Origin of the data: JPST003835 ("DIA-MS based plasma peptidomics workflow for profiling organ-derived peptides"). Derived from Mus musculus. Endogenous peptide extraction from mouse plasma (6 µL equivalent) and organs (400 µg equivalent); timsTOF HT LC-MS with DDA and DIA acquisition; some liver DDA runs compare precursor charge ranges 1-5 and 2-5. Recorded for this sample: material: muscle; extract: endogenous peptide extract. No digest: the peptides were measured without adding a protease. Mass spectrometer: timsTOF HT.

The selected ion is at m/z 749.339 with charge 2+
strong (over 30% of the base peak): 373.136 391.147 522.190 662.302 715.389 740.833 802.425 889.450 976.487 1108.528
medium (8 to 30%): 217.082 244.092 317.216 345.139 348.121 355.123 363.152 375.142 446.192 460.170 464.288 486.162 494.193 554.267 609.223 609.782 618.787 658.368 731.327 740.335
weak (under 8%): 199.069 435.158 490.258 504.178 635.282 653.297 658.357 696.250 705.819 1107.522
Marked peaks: 217.082 -> int(SE) | 244.092 -> b3-H2O+ | 317.216 -> y3+ | 348.121 -> int(SEM) | 363.152 -> a4+ | 373.136 -> b4-H2O+ | 391.147 -> b4+ | 435.158 -> int(SSEM) | 464.288 -> y4+ | 494.193 -> a5+ | 504.178 -> b5-H2O+ | 522.190 -> b5+ | 554.267 -> y11++ | 609.223 -> b6+ | 609.782 -> y12-H2O++ | 618.787 -> y12++ | 653.297 -> y13-H2O++ | 658.368 -> y6+ | 662.302 -> y13++ | 696.250 -> b7+ | 705.819 -> y14++ | 715.389 -> y7+ | 740.335 -> precursor-H2O++ | 740.833 -> precursor-NH3++ | 802.425 -> y8+ | 889.450 -> y9+ | 976.487 -> y10+ | 1107.522 -> y11+
Best candidate: SSSEMSSSGGHFGLK (prob. 99%)
Mods: none
Theoretical neutral mass: 1496.6566 Da
Backbone bonds with an ion: 11 of 14
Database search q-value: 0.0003
Species: Mus musculus
Residues whose order the peaks leave open: G10-H11, G13-K15